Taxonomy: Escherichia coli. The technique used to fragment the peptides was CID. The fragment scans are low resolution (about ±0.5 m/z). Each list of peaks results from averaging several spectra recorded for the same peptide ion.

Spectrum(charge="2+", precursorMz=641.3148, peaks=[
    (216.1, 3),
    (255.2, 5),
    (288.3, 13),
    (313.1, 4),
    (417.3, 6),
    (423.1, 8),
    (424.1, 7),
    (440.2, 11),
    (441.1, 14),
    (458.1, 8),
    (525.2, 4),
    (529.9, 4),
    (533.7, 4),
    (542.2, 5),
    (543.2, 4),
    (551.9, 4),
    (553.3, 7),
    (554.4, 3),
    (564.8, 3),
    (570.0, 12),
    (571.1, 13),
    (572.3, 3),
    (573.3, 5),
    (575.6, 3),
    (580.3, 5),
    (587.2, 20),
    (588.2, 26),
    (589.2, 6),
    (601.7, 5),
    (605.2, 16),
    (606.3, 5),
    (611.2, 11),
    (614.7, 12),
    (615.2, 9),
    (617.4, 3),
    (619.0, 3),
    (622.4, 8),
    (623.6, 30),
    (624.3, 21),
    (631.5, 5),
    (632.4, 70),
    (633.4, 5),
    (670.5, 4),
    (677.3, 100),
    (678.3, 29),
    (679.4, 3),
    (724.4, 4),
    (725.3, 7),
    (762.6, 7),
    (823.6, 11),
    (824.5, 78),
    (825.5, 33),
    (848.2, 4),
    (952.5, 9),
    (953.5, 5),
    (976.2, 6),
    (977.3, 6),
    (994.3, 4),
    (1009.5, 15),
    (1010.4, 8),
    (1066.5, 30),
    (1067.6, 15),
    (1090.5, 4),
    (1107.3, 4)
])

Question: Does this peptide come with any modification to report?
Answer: Modifications to report: none.

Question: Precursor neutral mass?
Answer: Taking the proton mass 1.00728 off the m/z and then multiplying by 2 gives 1280.615 Da.

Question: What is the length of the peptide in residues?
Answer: The peptide is 11 residues long.

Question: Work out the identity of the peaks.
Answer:
216.1 b2
255.2 b3-18
288.3 y2
313.1 b4-17
417.3 y3
440.2 b5-18
441.1 b5-17
458.1 b5
580.3 y4
587.2 b6-18
588.2 b6-17
589.2 b6-17+i
605.2 b6
606.3 b6+i
632.4 precursor-18^2
677.3 y5
678.3 y5+i
824.5 y6
825.5 y6+i
952.5 y7
953.5 y7+i
977.3 b9-17
994.3 b9
1009.5 y8
1010.4 y8+i
1066.5 y9
1067.6 y9+i
1090.5 b10-17

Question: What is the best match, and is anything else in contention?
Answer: TNGGQFPYELR
Confidence: confident, 99%

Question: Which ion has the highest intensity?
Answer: The peak at m/z 677.3 belongs to y5, i.e. the last 5 residues (PYELR), charge 1+.

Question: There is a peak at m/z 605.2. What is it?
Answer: The peak at m/z 605.2 is the ion b6, which here means the first 6 residues (TNGGQF), charge 1+.

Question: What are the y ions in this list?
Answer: y2, y3, y4, y5, y6, y7, y8 and y9.